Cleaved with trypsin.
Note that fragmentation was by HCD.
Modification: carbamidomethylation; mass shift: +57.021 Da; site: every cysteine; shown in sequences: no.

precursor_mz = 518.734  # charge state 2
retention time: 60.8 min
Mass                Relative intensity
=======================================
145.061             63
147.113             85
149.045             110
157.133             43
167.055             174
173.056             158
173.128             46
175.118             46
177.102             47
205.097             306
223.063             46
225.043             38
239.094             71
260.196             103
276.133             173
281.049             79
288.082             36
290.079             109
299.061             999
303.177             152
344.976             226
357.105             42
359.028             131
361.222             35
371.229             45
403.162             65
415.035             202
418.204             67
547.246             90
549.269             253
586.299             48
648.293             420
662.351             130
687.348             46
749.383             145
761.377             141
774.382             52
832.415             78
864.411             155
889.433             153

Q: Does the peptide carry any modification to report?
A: Modifications to report: none.

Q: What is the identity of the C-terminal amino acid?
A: K (lysine).

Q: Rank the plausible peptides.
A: GDDSICELK
Confidence: firm, 99%
Next best: none close

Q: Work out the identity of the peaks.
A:
147.113,y1
260.196,y2
549.269,y4
662.351,y5
749.383,y6
864.411,y7
173.056,b2
288.082,b3
371.229,y3-H2O
357.105,b4-H2O
145.061,a2
403.162,internal-ICE
Apparently also in the isolation window: FGAITEDGAR/2 at m/z 518.76, with y1 175.118, b2 205.097, b3 276.133, y3 303.177, y4 418.204, y5 547.246, y6 648.293, y7 761.377, y8 832.415, y9 889.433